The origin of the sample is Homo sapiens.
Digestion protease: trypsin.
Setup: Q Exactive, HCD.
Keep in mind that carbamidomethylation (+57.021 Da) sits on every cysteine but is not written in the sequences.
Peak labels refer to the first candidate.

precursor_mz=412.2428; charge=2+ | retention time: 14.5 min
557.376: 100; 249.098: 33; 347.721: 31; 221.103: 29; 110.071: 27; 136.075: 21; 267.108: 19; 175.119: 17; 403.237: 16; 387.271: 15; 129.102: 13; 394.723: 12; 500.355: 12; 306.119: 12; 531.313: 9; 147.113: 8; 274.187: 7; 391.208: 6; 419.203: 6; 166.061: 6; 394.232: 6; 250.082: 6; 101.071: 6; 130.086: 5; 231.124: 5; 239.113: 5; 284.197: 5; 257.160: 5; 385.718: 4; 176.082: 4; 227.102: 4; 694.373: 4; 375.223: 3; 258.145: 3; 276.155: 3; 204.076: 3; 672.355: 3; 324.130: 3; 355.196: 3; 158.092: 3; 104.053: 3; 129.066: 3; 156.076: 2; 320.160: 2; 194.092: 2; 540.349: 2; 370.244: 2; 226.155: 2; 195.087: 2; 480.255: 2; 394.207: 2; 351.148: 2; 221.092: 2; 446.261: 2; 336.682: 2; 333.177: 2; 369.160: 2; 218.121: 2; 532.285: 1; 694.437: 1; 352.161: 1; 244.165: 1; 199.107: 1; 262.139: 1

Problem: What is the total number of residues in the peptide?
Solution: Length: 7 residues.

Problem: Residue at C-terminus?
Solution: Arginine, symbol R.

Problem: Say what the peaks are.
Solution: [(175.119, "y1"), (274.187, "y2"), (387.271, "y3"), (500.355, "y4"), (557.376, "y5"), (694.437, "y6"), (347.721, "y6++"), (267.108, "b2"), (324.130, "b3"), (158.092, "y1-NH3"), (257.160, "y2-NH3"), (370.244, "y3-NH3"), (540.349, "y5-NH3"), (249.098, "b2-H2O"), (306.119, "b3-H2O"), (419.203, "b4-H2O"), (532.285, "b5-H2O"), (239.113, "a2"), (403.237, "p-H2O++"), (195.087, "int. HG"), (284.197, "int. GLL"), (110.071, "imm. H")]

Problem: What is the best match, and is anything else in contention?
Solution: EHGLLVR
Estimated confidence: near certain
Not ruled out: n/a

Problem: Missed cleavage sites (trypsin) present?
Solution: None present.

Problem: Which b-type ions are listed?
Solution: b2 and b3.